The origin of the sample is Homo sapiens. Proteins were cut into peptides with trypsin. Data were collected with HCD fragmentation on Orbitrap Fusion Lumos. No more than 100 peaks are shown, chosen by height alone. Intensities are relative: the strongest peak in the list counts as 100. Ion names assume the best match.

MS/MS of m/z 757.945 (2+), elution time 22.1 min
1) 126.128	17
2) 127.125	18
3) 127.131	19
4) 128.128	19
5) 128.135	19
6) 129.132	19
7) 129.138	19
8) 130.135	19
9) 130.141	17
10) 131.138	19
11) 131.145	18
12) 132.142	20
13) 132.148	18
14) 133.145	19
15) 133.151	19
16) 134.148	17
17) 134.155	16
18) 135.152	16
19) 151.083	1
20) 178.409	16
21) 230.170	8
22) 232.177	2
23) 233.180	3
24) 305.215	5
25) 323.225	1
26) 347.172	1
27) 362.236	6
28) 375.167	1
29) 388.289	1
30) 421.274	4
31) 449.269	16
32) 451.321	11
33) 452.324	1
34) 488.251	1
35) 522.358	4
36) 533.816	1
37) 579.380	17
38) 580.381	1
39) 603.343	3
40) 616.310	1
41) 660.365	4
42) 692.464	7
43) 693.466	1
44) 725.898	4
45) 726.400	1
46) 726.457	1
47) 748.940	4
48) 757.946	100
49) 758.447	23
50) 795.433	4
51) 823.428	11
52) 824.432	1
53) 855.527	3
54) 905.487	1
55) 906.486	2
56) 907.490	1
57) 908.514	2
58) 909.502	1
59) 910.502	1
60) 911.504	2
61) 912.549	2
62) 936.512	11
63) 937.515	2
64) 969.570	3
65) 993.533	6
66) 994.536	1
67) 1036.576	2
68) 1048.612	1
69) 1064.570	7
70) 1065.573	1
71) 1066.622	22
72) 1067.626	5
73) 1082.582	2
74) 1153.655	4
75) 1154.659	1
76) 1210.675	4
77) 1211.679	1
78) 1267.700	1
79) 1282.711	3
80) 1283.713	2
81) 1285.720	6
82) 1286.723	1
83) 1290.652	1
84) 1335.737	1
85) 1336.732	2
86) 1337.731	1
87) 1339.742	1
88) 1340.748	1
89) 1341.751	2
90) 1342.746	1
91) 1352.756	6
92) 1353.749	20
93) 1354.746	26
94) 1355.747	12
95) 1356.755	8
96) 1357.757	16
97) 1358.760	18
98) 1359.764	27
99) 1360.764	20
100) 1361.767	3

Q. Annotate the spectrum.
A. y1 at 451.321; y2 at 522.358; y3 at 579.380; y4 at 692.464; y5 at 855.527; y6 at 912.549; y7 at 969.570; y8 at 1066.622; y8^2 at 533.816; y9 at 1153.655; b1 at 362.236; b2 at 449.269; b4 at 603.343; b5 at 660.365; b6 at 823.428; b7 at 936.512; b8 at 993.533; b9 at 1064.570; a2 at 421.274; a6 at 795.433; a7 at 908.514; a9 at 1036.576; precursor-H2O^2 at 748.940; precursor^2 at 757.946; internal-PGGY at 375.167; internal-PGGYL at 488.251; cleaved tag at 305.215; reporter ion at 126.128; reporter ion at 127.125; reporter ion at 127.131; reporter ion at 128.128; reporter ion at 128.135; reporter ion at 129.132; reporter ion at 129.138; reporter ion at 130.135; reporter ion at 130.141; reporter ion at 131.138; reporter ion at 131.145; reporter ion at 132.142; reporter ion at 132.148; reporter ion at 133.145; reporter ion at 133.151; reporter ion at 134.148; reporter ion at 134.155; reporter ion at 135.152; y1 13C at 452.324; y3 13C at 580.381; y4 13C at 693.466; precursor^2 13C at 758.447; b6 13C at 824.432; b7 13C at 937.515; b8 13C at 994.536; b9 13C at 1065.573; y8 13C at 1067.626; y9 13C at 1154.659

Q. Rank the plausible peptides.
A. [TMTpro]-GSPGGYLGAK[TMTpro]
Est. probability: 99%
Runners-up: nothing close

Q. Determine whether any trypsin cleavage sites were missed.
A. Zero.

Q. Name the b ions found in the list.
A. b1, b2, b4, b5, b6, b7, b8 and b9.